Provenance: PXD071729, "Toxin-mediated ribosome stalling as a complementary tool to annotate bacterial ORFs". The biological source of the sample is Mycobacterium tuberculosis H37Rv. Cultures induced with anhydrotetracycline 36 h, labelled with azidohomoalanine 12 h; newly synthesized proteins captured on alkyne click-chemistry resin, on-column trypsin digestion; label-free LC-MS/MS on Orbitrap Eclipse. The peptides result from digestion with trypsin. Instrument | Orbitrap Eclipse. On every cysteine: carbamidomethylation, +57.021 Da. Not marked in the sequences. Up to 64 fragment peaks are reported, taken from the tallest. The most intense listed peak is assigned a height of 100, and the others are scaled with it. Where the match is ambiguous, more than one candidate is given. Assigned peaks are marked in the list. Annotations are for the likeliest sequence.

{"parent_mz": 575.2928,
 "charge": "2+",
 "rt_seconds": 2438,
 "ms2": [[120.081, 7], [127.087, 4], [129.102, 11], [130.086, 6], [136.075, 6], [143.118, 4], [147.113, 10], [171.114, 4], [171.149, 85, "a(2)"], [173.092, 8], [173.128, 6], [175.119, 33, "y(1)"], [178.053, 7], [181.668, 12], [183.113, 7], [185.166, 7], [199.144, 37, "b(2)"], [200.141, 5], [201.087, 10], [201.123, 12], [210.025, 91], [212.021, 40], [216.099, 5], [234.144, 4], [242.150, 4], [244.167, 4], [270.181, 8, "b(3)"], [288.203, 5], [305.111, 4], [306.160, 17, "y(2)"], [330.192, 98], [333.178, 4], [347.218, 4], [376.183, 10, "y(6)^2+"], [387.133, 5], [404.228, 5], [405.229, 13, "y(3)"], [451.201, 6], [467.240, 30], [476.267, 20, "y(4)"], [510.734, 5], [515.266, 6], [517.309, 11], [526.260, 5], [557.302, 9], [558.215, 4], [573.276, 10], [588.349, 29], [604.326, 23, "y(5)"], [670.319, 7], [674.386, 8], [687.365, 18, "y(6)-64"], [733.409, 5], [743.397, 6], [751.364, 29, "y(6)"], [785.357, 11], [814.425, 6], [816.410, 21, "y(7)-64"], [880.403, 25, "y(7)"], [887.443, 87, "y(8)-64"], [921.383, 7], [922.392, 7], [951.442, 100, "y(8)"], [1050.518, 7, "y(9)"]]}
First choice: VVAEM[Oxidation]QAVMR
Reliability: 99%
Modifications: oxidation on M5
Monoisotopic mass: 1148.5682 Da
Error: +2.5 ppm
Explained intensity: 48%
Backbone bonds with an ion: 9 of 9
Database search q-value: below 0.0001
Species: Mycobacterium tuberculosis
Precursor neutral mass: 1148.571 Da
Residues whose order the peaks leave open: none